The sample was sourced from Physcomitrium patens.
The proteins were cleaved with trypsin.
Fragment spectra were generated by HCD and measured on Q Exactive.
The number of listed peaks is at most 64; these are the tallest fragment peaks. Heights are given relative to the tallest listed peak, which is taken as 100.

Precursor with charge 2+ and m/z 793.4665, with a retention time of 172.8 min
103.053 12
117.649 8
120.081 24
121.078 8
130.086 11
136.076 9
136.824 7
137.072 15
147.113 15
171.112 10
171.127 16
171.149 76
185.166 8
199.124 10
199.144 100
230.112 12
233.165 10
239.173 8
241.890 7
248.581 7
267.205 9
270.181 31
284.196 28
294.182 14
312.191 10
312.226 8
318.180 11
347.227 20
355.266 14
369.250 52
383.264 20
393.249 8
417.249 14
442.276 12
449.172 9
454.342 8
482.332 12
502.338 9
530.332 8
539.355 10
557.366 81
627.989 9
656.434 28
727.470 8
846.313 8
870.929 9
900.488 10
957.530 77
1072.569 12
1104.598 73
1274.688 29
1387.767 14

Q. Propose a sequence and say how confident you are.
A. VVLGLFGEDVPITVK
Conf.: confident, 99%

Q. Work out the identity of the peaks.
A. y1 at 147.11, y3 at 347.23, y5 at 557.37, y6 at 656.43, y8 at 900.49, y9 at 957.53, y10 at 1104.60, y12 at 1274.69, y13 at 1387.77, b2 at 199.14, b3 at 312.23, b4 at 369.25, b5 at 482.33, y1-NH3 at 130.09, y5-H2O at 539.36, a2 at 171.15, internal LG at 171.11, internal VLG at 270.18, internal LGL at 284.20, internal PIT-H2O at 294.18, internal PIT at 312.19, internal GLF at 318.18, internal VLGL at 383.26, imm F at 120.08

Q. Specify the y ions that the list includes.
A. y1, y3, y5, y6, y8, y9, y10, y12 and y13.

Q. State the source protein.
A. Peptidyl-prolyl cis-trans isomerase (LOC112290485, A0A2K1JKX4), residues 100 to 114.